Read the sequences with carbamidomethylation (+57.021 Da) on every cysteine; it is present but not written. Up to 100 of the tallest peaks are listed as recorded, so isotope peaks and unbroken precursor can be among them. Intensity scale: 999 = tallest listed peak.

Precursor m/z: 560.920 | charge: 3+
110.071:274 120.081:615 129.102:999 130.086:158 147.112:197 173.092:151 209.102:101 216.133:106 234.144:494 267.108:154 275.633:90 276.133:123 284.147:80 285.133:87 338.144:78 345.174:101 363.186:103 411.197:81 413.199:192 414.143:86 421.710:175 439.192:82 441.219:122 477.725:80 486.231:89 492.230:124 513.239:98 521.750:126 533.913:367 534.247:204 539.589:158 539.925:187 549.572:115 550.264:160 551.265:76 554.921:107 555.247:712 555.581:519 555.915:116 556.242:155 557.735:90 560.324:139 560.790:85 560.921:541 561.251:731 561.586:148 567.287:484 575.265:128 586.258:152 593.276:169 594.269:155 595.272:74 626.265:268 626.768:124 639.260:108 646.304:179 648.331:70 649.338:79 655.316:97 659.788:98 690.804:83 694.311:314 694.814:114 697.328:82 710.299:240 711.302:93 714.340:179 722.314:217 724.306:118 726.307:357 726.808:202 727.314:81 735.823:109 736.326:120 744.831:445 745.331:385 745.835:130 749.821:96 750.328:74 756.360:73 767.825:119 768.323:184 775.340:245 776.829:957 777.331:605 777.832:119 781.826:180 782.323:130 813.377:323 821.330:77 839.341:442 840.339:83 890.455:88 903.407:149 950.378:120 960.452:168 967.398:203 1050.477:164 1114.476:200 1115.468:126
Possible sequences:
  KTAEHFQEAM[Oxidation]EESK (prob. 99%)
Molecular formula: C70H109N19O27S | Theoretical neutral mass: 1679.7461 Da | Backbone bonds with an ion: 12 of 13 | From protein: 45 kDa calcium-binding protein (SDF4, Q9BRK5) | Position in protein: 130-143 | Neutral mass: 1679.738 Da | Residues the ladder does not order: A3-E4
Annotated peaks:
| m/z | ion |
|---|---|
| 129.102 | y1-H2O |
| 776.829 | y13²⁺ |
| 561.251 | p³⁺ 13C |
| 555.247 | p-NH3³⁺ |
| 120.081 | immonium F |
| 777.331 | y13²⁺ 13C |
| 560.921 | p³⁺ |
| 555.581 | p-NH3³⁺ 13C |
| 234.144 | y2 |
| 567.287 | b5 |
| 744.831 | y13-CH4SO²⁺ |
| 839.341 | y7 |
| 745.331 | y13-CH4SO²⁺ 13C |
| 726.307 | y12²⁺ |
| 694.311 | y12-CH4SO²⁺ |
| 110.071 | immonium H |
| 626.265 | y10²⁺ |
| 775.340 | y7-CH4SO |
| 710.299 | y6 |
| 967.398 | y8 |
| 726.808 | y12²⁺ 13C |
| 1114.476 | y9 |
| 147.112 | y1 |
| 413.199 | b4-NH3 |
| 539.925 | p-CH4SO³⁺ 13C |
| 768.323 | y13-NH3²⁺ |
| 646.304 | y6-CH4SO |
| 421.710 | b7²⁺ |
| 550.264 | b5-NH3 |
| 539.589 | p-CH4SO³⁺ |
| 130.086 | y1-NH3 |
| 594.269 | y10-CH4SO²⁺ |
| 267.108 | internal-EH |
| 586.258 | b10-H2O²⁺ |
| 173.092 | y3-H2O²⁺ |
| 903.407 | y8-CH4SO |
| 561.586 | p³⁺ 13C2 |
| 745.835 | y13-CH4SO²⁺ 13C2 |
| 575.265 | y5-CH4SO |
| 521.750 | b9²⁺ |
| 492.230 | y4 |
| 626.768 | y10²⁺ 13C |
| 276.133 | internal-FQ |
| 950.378 | y8-NH3 |
| 767.825 | b13²⁺ |
| 777.832 | y13²⁺ 13C2 |
| 724.306 | b12²⁺ |
| 555.915 | p-NH3³⁺ 13C2 |
| 694.814 | y12-CH4SO²⁺ 13C |
| 639.260 | y5 |
| 554.921 | p-H2O³⁺ |
| 216.133 | y2-H2O |
| 363.186 | y3 |
| 345.174 | y3-H2O |
| 659.788 | b11²⁺ |
| 513.239 | b9-NH3²⁺ |
| 711.302 | y6 13C |
| 275.633 | b5-NH3²⁺ |
| 557.735 | y9²⁺ |
| 486.231 | b8²⁺ |
| 285.133 | internal-HF |
| 840.339 | y7 13C |
| 439.192 | internal-TAEH |
| 697.328 | b6-NH3 |
| 727.314 | y12²⁺ 13C2 |
| 284.147 | b5²⁺ |
| 338.144 | internal-AEH |
| 821.330 | y7-H2O |
| 551.265 | b5-NH3 13C |

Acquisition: Sample species: Homo sapiens. Fragmented using HCD.